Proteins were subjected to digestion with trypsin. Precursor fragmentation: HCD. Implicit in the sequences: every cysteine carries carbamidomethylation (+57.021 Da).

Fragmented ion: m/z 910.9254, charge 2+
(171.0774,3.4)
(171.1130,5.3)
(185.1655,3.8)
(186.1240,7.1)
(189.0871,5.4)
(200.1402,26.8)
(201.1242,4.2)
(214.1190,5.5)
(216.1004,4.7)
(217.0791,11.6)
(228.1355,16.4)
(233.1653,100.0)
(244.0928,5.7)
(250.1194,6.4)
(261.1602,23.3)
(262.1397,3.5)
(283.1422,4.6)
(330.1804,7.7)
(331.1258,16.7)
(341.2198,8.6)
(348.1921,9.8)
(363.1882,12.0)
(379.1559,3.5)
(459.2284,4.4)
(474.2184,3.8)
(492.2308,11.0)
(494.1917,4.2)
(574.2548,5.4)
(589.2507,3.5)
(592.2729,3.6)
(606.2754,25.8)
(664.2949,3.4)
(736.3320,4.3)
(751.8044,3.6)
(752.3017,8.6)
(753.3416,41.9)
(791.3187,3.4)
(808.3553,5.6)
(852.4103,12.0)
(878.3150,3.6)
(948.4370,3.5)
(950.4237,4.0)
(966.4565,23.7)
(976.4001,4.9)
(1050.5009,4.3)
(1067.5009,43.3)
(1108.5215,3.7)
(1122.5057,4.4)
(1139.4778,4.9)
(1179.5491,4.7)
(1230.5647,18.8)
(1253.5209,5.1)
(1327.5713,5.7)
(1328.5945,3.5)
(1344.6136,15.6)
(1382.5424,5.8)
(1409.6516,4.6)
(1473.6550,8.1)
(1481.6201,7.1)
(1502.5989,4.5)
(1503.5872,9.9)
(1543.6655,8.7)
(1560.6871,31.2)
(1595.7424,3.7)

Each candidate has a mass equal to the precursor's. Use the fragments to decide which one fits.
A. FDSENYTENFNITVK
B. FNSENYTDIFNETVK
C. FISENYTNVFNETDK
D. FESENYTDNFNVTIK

FISENYTNVFNETDK, listed as C.

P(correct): 99%
Annotated peaks: y2 +DK 262.1397; y3 +T 363.1882; y4 +E 492.2308; y5 +N 606.2754; y6 +F 753.3416; y7 +V 852.4103; y8 +N 966.4565; y9 +T 1067.5009; y10 +Y 1230.5647; y11 +N 1344.6136; y12 +E 1473.6550; y13 +S 1560.6871; b2 +FI 261.1602; b3 +S 348.1921; y4-H2O 474.2184; y5-NH3 589.2507; y8-H2O 948.4370; y11-NH3 1327.5713; y11-NH3++ 664.2949; y13-NH3 1543.6655; b3-H2O 330.1804; b4-H2O 459.2284; b5-NH3 574.2548; b6-H2O 736.3320; a2 233.1653; int(NV-CO) 186.1240; int(IS) 201.1242; int(NV) 214.1190; int(TN) 216.1004; int(EN) 244.0928; int(SEN) 331.1258; int(SENY) 494.1917